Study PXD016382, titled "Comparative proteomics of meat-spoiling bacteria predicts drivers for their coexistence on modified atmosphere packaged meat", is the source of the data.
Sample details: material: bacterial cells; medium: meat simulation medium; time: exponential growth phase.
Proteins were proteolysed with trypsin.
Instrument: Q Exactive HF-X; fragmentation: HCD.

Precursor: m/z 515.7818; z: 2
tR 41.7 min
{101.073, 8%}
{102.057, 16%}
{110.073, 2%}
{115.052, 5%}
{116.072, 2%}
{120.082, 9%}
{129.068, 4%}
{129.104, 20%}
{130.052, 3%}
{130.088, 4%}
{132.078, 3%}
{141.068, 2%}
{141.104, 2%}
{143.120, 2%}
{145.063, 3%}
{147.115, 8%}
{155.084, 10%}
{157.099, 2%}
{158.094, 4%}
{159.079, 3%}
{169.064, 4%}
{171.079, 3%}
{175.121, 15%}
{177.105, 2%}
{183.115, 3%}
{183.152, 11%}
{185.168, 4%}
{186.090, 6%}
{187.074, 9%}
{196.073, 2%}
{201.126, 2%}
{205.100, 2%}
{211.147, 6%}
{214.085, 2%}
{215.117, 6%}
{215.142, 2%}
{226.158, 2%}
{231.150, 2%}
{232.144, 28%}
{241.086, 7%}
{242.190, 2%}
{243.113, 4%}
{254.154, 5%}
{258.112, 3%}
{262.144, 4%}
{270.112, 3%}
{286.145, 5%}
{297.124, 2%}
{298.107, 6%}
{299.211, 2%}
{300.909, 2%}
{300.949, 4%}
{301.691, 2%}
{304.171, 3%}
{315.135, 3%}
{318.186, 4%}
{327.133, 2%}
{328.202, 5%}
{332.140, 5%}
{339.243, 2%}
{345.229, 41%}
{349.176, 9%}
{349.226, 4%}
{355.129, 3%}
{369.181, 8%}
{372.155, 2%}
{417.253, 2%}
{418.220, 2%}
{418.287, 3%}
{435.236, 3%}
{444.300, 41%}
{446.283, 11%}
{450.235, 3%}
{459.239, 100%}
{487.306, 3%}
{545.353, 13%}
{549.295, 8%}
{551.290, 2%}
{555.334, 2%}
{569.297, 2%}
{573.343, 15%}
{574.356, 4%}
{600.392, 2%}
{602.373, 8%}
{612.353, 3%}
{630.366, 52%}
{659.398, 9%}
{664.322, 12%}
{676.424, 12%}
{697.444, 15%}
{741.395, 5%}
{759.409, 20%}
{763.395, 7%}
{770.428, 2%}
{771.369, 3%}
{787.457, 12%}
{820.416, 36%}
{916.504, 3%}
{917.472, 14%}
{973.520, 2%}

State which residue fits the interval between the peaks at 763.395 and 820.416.
Gap 57.021: glycine (G), residue mass 57.021.

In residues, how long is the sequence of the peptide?
10 residues.

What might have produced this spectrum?
LPGVDSISDK (prob. 99%)

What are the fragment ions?
mz,ion
129.104,y1-18
130.088,y1-17
147.115,y1
183.152,a2
211.147,b2
254.154,internal PGV
262.144,y2
349.176,y3
349.226,b4-18
369.181,internal PGVD
450.235,y9-18^2+
459.239,y9^2+
549.295,y5
551.290,b6-18
569.297,b6
664.322,y6
763.395,y7
820.416,y8
917.472,y9

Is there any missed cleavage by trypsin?
No missed sites.

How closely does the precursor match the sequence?
Expected m/z 515.7744; deviation +14.4 ppm.

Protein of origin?
Phosphoglycerate kinase (pgk, A0A5F0N648, Carnobacterium divergens), residues 385 to 394.